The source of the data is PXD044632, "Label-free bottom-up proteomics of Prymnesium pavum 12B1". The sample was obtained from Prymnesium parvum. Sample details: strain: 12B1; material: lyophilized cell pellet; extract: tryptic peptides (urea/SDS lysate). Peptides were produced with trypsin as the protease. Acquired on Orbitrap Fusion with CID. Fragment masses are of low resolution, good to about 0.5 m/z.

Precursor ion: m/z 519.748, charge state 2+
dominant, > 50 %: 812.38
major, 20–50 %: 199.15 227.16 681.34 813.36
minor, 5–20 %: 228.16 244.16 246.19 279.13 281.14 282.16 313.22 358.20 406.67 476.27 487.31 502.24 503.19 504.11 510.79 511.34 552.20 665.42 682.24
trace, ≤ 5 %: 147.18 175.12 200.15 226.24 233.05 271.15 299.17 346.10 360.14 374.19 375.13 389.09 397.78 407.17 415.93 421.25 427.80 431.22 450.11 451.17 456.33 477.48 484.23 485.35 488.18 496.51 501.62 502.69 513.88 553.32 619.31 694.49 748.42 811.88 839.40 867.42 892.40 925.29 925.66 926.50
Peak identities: 147.18 = y1, 451.17 = y4, 226.24 = y4++, 552.20 = y5, 681.34 = y6, 812.38 = y7, 406.67 = y7++, 227.16 = b2, 358.20 = b3, 487.31 = b4, 748.42 = b6, 892.40 = b8, 199.15 = a2, 510.79 = prec-H2O++, 553.32 = y5 M+1, 682.24 = y6 M+1, 813.36 = y7 M+1
Match: LLMETC[Carbamidomethyl]GSK (0.99)
Chemical formula: C42H75N11O15S2
Bonds covered: 6 of 8
Measured neutral mass: 1037.481 Da